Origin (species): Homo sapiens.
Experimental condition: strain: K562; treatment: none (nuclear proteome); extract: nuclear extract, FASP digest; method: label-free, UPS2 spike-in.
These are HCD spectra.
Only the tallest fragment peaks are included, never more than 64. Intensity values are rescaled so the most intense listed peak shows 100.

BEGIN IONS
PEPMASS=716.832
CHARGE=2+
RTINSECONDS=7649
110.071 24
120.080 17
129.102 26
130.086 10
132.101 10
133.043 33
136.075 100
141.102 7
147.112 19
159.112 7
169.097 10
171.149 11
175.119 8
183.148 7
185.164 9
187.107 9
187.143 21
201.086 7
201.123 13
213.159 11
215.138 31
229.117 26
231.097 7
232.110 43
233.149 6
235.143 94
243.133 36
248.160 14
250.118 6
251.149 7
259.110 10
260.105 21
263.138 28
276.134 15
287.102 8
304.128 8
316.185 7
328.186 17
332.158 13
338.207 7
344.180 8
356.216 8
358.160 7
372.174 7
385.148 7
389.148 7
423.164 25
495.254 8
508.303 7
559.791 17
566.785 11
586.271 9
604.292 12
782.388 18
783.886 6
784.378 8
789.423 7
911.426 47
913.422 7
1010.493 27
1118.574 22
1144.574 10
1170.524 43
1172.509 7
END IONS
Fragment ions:
  147.112 y1 +K
  248.160 y2 +T
  782.388 y6
  911.426 y7 +E
  1010.493 y8 +V
  1170.524 y9 +C[+57.0215]
  263.138 b2 +YV
  423.164 b3 +C[+57.0215]
  129.102 y1-H2O
  130.086 y1-NH3
  235.143 a2
  187.143 internal LT-CO
  201.123 internal VE-CO
  215.138 internal LT
  229.117 internal VE
  232.110 internal VC[+57.0215]-CO
  260.105 internal VC[+57.0215]
  389.148 internal C[+57.0215]VE
  120.080 imm. F
  133.043 imm. C(cam)
  136.075 imm. Y
Assignment: YVC[+57.0215]VEC[+57.0215]NFLTK [0.99]
Molecular formula: C63H97N15O19S2
Explained intensity: 60%
Backbone bonds with an ion: 6 of 10
Observed mass: 1431.649 Da